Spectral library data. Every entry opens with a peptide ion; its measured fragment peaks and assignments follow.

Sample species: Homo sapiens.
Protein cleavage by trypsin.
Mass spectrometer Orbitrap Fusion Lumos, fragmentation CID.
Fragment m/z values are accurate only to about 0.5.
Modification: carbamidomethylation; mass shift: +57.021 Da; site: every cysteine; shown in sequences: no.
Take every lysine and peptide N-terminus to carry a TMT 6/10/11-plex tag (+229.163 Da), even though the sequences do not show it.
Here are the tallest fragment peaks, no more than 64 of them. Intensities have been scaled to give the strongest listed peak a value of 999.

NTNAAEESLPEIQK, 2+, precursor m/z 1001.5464
BEGIN PEAKS
mz:344.2 int:41 "b1"
mz:376.3 int:136 "y1"
mz:445.2 int:45 "b2"
mz:487.3 int:50 "y2-NH3"
mz:504.3 int:174 "y2"
mz:505.3 int:54 "y2 13C"
mz:559.3 int:121 "b3"
mz:560.2 int:47 "b3 13C"
mz:602.3 int:47 "a4"
mz:617.4 int:216 "y3"
mz:618.4 int:122
mz:630.3 int:190 "b4"
mz:631.3 int:90 "b4 13C"
mz:701.4 int:171 "b5"
mz:702.4 int:85 "b5 13C"
mz:830.4 int:267 "b6"
mz:831.4 int:164 "b6 13C"
mz:843.5 int:999 "y5"
mz:844.5 int:759
mz:923.3 int:56
mz:956.6 int:130 "y6"
mz:957.6 int:130
mz:959.5 int:249 "b7"
mz:960.5 int:233
mz:970.0 int:189
mz:971.1 int:119
mz:980.0 int:84
mz:984.5 int:99
mz:993.4 int:326 "precursor-NH3 2+"
mz:1028.5 int:65 "b8-H2O"
mz:1029.4 int:79 "b8-NH3"
mz:1043.6 int:187 "y7"
mz:1044.6 int:267
mz:1046.5 int:215 "b8"
mz:1047.5 int:250
mz:1131.5 int:54 "a9"
mz:1132.6 int:71
mz:1141.6 int:242 "b9-H2O"
mz:1142.5 int:365 "b9-NH3"
mz:1143.5 int:70 "b9-NH3 13C"
mz:1155.6 int:41 "y8-NH3"
mz:1159.5 int:378 "b9"
mz:1160.6 int:492
mz:1172.7 int:127 "y8"
mz:1173.6 int:245
mz:1301.6 int:92 "y9"
mz:1302.7 int:201
mz:1372.7 int:91 "y10"
mz:1373.7 int:241
mz:1385.7 int:105 "b11"
mz:1386.6 int:191
mz:1443.8 int:45 "y11"
mz:1444.8 int:114
mz:1498.7 int:60 "b12"
mz:1499.7 int:150
mz:1558.7 int:110
mz:1627.8 int:137
mz:1659.8 int:85
mz:1773.8 int:93
mz:1844.9 int:172
mz:1845.8 int:147
mz:1846.8 int:87
mz:1847.9 int:123
mz:1848.9 int:135
END PEAKS
Conf.: 99%

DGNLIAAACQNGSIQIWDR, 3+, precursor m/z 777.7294
BEGIN PEAKS
mz:290.1 int:92 "y2"
mz:371.8 int:49
mz:407.3 int:82 "b6 2+"
mz:442.9 int:121 "b7 2+"
mz:476.2 int:393 "y3"
mz:477.2 int:140 "y3 13C"
mz:478.4 int:93
mz:589.3 int:191 "y4"
mz:590.3 int:71 "y4 13C"
mz:600.2 int:26
mz:609.2 int:34
mz:629.3 int:78 "b4"
mz:630.4 int:25 "b4 13C"
mz:642.1 int:25
mz:643.3 int:26
mz:670.9 int:55
mz:679.5 int:147 "b11 2+"
mz:680.7 int:33
mz:689.1 int:62
mz:708.1 int:281 "b12 2+"
mz:717.3 int:312 "y5"
mz:718.4 int:143 "y5 13C"
mz:724.2 int:32
mz:725.0 int:49
mz:742.5 int:247 "b5 or b13-H2O 2+"
mz:743.4 int:108
mz:751.7 int:100 "b13 2+"
mz:757.2 int:25
mz:760.0 int:57 "y13 2+"
mz:766.1 int:124
mz:769.0 int:26
mz:790.5 int:42
mz:799.2 int:225
mz:800.0 int:30
mz:813.5 int:131 "b6"
mz:814.5 int:52 "b6 13C"
mz:830.5 int:77 "y6"
mz:831.5 int:42 "y6 13C"
mz:863.2 int:48
mz:872.2 int:77
mz:884.5 int:134 "b7"
mz:885.5 int:93 "b7 13C"
mz:917.5 int:41 "y7"
mz:918.5 int:32
mz:919.8 int:67
mz:920.4 int:63
mz:928.9 int:999 "b16 2+"
mz:930.0 int:42
mz:955.5 int:177 "b8"
mz:956.5 int:138
mz:957.4 int:26
mz:974.5 int:95 "y8"
mz:975.5 int:82
mz:1013.0 int:36
mz:1021.9 int:236 "b17 2+"
mz:1022.8 int:39
mz:1023.7 int:27
mz:1079.6 int:27
mz:1088.5 int:56 "y9"
mz:1089.5 int:56
mz:1115.6 int:50 "b9"
mz:1116.5 int:52
mz:1199.4 int:25
mz:1377.6 int:34
END PEAKS
Conf.: 99%

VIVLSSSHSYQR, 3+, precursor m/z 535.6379
BEGIN PEAKS
mz:328.0 int:57
mz:329.2 int:53
mz:336.9 int:106
mz:345.9 int:289
mz:362.4 int:43
mz:371.5 int:68
mz:380.4 int:59
mz:389.4 int:109 "y6 2+"
mz:397.1 int:58
mz:406.1 int:51
mz:424.0 int:39
mz:433.0 int:148 "y7 2+"
mz:442.3 int:195 "b2"
mz:443.3 int:67 "b2 13C"
mz:449.8 int:38
mz:458.4 int:45 "b7 2+"
mz:466.3 int:155 "y3"
mz:467.4 int:123
mz:476.5 int:216 "y8 2+"
mz:503.4 int:72
mz:513.2 int:191
mz:514.1 int:44
mz:515.1 int:50
mz:518.1 int:366 "b8-H2O 2+"
mz:520.1 int:84
mz:524.0 int:686
mz:527.1 int:143 "b8 2+"
mz:530.0 int:999 "precursor-H2O 3+"
mz:541.3 int:303 "b3"
mz:542.3 int:210
mz:553.3 int:533 "y4"
mz:554.2 int:283
mz:555.2 int:41
mz:556.6 int:46
mz:561.7 int:52
mz:570.6 int:192 "b9 2+"
mz:643.3 int:52
mz:652.1 int:38
mz:654.5 int:210 "b4"
mz:655.5 int:176
mz:690.3 int:225 "y5"
mz:691.3 int:199
mz:702.4 int:35
mz:716.5 int:152
mz:723.5 int:54 "b5-H2O"
mz:724.6 int:102
mz:725.5 int:50
mz:726.3 int:39
mz:741.5 int:100 "b5"
mz:742.5 int:96
mz:777.4 int:90 "y6"
mz:778.3 int:92
mz:810.5 int:61 "b6-H2O"
mz:811.5 int:80
mz:828.5 int:54 "b6"
mz:829.5 int:52
mz:864.4 int:64 "y7"
mz:865.4 int:77
mz:897.5 int:96 "b7-H2O"
mz:898.6 int:120
mz:915.5 int:101 "b7"
mz:916.5 int:144
mz:951.4 int:61 "y8"
mz:952.4 int:93
END PEAKS
Conf.: 99%